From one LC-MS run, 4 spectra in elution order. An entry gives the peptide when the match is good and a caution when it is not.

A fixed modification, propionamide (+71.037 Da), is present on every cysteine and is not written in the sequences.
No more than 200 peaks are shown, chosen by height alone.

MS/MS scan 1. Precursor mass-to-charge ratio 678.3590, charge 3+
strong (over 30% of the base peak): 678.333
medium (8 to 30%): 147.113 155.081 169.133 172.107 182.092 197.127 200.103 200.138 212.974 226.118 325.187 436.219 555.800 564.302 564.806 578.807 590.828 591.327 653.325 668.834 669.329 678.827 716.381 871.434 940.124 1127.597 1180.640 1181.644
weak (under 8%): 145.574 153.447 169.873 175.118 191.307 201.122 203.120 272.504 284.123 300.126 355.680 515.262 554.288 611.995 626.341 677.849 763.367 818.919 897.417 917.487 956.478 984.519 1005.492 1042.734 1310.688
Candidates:
#1 QAPVGAEGAAPVLSSHWVQK via the M+1 peak | 90%
PTMs: none; Monoisotopic mass: 2031.0538 Da; Protein's organism: Bos taurus; Precursor neutral mass: 2032.055 Da (M+1 peak)
Fragment annotation:
ion	m/z
y1	147.113
y7	871.434
y7^2	436.219
y8	984.519
y10	1180.640
y10^2	590.828
y11^2	626.341
y16^2	818.919
b2	200.103
b7	653.325
b2-H2O	182.092
b9-H2O	763.367
a2	172.107
APVG internal	325.187
y10^2 M+1	591.327
y10 M+1	1181.644

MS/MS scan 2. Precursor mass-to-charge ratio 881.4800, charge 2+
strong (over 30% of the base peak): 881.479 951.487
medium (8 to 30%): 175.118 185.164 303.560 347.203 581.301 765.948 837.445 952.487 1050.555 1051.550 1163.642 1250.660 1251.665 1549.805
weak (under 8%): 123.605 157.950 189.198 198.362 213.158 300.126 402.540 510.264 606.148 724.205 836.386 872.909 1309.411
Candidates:
#1 VIGNQSLVNE[Methyl]LAYTAR | 85%
#2 something else | 15%
PTMs: methylation on E10; Monoisotopic mass: 1760.9421 Da; Precursor neutral mass: 1760.945 Da
Fragment annotation:
ion	m/z
y1	175.118
y3	347.203
y4	510.264
y5	581.301
y7	837.445
y8	951.487
y9	1050.555
y10	1163.642
y11	1250.660
y14	1549.805
b2	213.158
a2	185.164
parent^2	881.479
y8 M+1	952.487
y9 M+1	1051.550
y11 M+1	1251.665

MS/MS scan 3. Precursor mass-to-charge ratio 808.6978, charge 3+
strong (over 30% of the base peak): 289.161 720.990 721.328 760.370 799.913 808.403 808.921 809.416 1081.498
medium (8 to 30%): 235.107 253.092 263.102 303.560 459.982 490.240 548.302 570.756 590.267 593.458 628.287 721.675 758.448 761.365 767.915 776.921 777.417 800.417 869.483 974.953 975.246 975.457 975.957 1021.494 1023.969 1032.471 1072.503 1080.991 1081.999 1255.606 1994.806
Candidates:
#1 FDPDGSGRPATWDNFGIWDNR via the M+1 peak | 90%
PTMs: none; Monoisotopic mass: 2422.0727 Da; Protein's organism: Bos taurus; Precursor neutral mass: 2423.072 Da (M+1 peak)
Fragment annotation:
ion	m/z
y2	289.161
y4	590.267
y6	760.370
y17^2	974.953
y18^2	1032.471
y19^2	1080.991
b2	263.102
a2	235.107
y17^2 M+1	975.457
y17^2 M+2	975.957
y19^2 M+1	1081.498
y19^2 M+2	1081.999

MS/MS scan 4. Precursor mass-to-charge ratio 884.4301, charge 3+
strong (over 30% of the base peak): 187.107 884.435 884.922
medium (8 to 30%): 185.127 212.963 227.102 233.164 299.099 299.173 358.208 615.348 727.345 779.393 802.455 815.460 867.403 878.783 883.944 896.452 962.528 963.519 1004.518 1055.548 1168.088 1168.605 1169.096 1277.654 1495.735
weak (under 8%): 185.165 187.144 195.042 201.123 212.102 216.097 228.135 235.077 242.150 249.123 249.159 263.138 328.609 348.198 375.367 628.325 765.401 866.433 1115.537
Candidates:
#1 GGSDPETTGIQIW[Dioxidation]SEVFTVEKPGGK | 40%
#2 something else | 60%
Precursor neutral mass: 2650.268 Da
Fragment annotation:
ion	m/z
y4	358.208
y6	615.348
y8	815.460
y9	962.528
y13	1495.735
y18^2	1004.518
y21^2	1168.088
y2-NH3	187.107
y6-H2O^2	299.173
b4-H2O	299.099
parent^3	884.435
TV internal	201.123
PGG internal	212.102
PE internal	227.102
IQ internal	242.150
FT internal	249.123

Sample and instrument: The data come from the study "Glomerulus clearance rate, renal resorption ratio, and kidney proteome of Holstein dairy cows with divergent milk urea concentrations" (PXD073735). Sample source (organism): Bos taurus. Sample conditions: strain: German Holstein; material: kidney cortex and medulla; medium: total mixed ration, 15% crude protein. The proteins had been digested by trypsin. Run on Q Exactive HF.